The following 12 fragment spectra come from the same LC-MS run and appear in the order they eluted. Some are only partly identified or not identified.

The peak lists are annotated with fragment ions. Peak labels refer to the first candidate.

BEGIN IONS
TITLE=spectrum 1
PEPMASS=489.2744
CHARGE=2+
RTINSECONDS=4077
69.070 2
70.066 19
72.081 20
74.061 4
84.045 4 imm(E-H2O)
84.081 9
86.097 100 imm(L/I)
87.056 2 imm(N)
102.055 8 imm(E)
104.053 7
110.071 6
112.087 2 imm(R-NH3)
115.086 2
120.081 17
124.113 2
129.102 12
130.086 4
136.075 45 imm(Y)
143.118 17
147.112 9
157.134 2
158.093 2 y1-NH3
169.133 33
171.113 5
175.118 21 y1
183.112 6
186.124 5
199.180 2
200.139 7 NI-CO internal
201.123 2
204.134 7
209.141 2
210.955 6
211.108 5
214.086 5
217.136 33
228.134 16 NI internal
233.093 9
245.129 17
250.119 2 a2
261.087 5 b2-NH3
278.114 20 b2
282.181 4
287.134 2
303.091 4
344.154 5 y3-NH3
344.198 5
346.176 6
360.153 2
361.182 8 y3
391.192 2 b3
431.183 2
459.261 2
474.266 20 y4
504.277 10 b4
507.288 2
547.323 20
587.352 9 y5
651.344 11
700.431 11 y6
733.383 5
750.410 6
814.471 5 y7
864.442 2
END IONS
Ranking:
- YNILLEGR: firm

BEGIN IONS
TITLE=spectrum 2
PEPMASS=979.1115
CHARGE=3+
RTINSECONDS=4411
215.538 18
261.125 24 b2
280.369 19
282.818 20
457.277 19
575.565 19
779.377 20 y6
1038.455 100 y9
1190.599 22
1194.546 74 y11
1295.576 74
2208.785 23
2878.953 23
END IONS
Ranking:
- IM(+15.99)EAGLC(+57.02)EHPGGGAMLTGVGSDQNQAYR: tentative

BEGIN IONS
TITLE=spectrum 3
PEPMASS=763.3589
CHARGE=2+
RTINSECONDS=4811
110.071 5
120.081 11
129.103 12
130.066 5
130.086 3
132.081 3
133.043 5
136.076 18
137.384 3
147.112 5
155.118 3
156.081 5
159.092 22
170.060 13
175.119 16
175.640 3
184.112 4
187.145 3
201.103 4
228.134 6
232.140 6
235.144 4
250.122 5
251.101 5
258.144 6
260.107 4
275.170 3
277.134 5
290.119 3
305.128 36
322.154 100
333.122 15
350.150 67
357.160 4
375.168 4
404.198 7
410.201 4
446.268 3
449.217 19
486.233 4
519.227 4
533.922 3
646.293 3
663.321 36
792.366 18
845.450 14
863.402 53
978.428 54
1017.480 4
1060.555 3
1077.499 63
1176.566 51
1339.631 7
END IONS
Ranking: none found

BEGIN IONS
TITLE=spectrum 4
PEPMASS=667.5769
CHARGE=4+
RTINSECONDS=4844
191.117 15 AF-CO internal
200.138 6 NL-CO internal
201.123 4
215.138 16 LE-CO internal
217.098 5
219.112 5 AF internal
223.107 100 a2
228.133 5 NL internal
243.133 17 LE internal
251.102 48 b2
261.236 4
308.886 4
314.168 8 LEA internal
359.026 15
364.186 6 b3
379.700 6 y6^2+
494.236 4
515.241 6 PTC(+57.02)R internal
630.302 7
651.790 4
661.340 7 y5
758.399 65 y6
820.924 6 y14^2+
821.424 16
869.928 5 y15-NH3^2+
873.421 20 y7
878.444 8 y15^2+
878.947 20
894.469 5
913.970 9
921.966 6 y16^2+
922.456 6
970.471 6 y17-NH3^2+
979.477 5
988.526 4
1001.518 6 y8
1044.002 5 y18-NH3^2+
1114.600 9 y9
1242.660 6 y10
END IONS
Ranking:
- SYLEAFNSN(+0.98)GNNLQLKDPTC(+57.02)RPK: tentative
- SYLEAFNSNGN(+0.98)NLQLKDPTC(+57.02)RPK: speculative
- SYLEAFNSNGNN(+0.98)LQLKDPTC(+57.02)RPK: speculative

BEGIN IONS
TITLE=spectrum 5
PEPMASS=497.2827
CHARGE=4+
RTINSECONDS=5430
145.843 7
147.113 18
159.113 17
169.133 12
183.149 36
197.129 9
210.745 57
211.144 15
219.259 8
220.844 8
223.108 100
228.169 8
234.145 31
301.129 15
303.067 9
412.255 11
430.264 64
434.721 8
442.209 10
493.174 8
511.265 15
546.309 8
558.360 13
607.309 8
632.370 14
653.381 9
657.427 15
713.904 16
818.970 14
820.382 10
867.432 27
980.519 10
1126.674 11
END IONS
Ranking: unidentified

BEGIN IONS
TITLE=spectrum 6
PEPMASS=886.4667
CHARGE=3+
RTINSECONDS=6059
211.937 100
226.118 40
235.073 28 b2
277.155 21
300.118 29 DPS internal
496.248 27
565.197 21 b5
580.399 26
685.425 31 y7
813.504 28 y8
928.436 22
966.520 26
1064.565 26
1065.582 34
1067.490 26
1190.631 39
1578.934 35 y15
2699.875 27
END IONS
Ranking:
- M(+15.99)STNDPSDLTPQSLINIKPVTAAVK as its M+1 isotope: tentative

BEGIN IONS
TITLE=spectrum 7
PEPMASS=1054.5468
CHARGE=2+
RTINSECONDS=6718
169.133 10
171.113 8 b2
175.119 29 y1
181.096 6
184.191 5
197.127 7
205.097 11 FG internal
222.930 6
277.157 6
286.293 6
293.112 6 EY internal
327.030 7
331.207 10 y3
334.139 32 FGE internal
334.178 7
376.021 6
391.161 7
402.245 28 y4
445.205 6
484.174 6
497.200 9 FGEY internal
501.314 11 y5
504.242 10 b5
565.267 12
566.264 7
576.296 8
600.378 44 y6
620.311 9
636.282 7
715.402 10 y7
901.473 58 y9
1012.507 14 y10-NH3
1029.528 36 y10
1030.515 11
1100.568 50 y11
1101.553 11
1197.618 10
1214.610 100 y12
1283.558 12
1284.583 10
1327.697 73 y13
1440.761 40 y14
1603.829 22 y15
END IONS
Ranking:
- GIFGEYLLNAQGEDVVAGVR as its M+1 isotope: firm

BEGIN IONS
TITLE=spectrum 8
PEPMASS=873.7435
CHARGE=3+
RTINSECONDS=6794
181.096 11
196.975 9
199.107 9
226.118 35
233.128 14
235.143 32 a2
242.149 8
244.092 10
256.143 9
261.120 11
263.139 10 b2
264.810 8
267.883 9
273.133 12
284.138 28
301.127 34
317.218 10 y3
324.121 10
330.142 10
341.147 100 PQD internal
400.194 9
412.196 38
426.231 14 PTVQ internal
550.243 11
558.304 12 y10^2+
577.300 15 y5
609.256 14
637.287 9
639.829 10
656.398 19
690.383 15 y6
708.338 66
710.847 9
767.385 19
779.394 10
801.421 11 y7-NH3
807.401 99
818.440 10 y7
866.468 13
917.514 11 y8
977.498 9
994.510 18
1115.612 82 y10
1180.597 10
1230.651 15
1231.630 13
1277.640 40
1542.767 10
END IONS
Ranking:
- VYFDAM(+15.99)GSEFPQDPTVQLMEAVK as its M+1 isotope: good
- VYFDAMGSEFP(+15.99)QDPTVQLMEAVK as its M+1 isotope: speculative

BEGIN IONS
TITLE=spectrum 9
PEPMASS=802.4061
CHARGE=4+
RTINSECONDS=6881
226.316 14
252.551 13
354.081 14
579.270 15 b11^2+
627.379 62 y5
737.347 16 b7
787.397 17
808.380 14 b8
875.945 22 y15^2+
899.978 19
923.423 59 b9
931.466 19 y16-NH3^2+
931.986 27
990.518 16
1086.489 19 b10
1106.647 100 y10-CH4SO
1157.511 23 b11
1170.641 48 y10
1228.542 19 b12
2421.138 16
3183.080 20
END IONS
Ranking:
- GSNLHDLADYAAVQINDTHPSM(+15.99)VIPELIR as its M+1 isotope: good

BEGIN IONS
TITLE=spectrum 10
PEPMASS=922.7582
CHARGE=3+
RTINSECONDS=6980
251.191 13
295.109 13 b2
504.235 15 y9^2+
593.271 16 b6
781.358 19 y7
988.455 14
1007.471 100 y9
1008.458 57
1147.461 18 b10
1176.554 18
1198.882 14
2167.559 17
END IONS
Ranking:
- MYGAGIFYEDAANEIIPEAYEEAAK as its M+1 isotope: tentative
- MYGAGIFYEDAAN(+0.98)EIIPEAYEEAAK: speculative

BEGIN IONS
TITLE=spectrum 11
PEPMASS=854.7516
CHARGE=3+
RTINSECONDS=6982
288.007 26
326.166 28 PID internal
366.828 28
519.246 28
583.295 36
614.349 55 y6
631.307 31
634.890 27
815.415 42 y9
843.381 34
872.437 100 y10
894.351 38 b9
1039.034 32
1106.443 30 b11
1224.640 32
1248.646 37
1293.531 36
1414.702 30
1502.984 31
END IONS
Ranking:
- GAAAM(+15.99)AEFEPDWIVAIGGGSPIDAAK as its M+2 isotope: tentative

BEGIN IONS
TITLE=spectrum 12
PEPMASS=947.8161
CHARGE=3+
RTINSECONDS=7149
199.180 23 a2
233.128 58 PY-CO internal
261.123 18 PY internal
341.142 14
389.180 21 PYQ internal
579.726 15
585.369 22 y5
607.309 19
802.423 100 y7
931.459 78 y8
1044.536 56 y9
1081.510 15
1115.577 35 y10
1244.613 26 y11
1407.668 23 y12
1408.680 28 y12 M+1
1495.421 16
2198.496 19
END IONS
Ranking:
- ILPYQQGDFEKLYEALEGC(+57.02)PVTIR as its M+2 isotope: good

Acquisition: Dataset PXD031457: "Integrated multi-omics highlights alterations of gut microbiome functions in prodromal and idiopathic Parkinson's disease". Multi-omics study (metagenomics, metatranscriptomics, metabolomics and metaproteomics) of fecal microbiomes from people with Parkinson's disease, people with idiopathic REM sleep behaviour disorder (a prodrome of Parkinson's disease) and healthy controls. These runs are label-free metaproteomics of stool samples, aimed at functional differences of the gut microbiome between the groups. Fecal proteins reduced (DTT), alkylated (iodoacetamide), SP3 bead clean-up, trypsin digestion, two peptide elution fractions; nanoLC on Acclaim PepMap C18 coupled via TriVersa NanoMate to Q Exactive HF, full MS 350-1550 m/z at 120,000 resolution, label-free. Sample details: organism: human gut metagenome; material: feces. For digestion, trypsin was used. The instrument was Q Exactive HF.